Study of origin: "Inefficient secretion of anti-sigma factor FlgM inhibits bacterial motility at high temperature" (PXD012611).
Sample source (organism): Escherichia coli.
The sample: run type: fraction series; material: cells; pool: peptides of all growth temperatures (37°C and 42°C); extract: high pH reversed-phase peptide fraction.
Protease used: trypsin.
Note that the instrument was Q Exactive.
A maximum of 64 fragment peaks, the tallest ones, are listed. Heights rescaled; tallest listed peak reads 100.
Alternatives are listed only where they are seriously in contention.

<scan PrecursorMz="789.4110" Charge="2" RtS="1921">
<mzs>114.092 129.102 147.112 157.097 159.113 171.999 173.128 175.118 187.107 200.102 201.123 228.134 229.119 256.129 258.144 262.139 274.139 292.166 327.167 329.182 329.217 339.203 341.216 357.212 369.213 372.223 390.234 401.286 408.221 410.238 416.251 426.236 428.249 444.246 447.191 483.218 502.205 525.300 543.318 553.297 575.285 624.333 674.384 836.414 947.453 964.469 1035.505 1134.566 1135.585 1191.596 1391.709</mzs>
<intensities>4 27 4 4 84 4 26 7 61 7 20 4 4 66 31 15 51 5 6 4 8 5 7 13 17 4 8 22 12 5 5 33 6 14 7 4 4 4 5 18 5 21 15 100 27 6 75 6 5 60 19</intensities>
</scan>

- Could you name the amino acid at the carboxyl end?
  K (lysine).

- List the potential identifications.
  SVSLGVAQPDAYKDK (0.99)

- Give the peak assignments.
  y1-H2O at 129.102, y1 at 147.112, internal GV at 157.097, a2 at 159.113, internal SL-CO at 173.128, b2 at 187.107, internal AQ at 200.102, internal SL at 201.123, internal GVA at 228.134, b3-H2O at 256.129, internal SLG at 258.144, y2 at 262.139, b3 at 274.139, internal YK at 292.166, internal LGVA at 341.216, internal VSLG at 357.212, b4-H2O at 369.213, y3-H2O at 372.223, y3 at 390.234, a5 at 416.251, b5-H2O at 426.236, b5 at 444.246, b6-H2O at 525.300, b6 at 543.318, y4 at 553.297, y5 at 624.333, y7 at 836.414, y8-NH3 at 947.453, y8 at 964.469, y9 at 1035.505, y10 at 1134.566, y11 at 1191.596, y13 at 1391.709

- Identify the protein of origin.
  Uncharacterized protein YggE (yggE, P0ADS7), residues 142 to 156.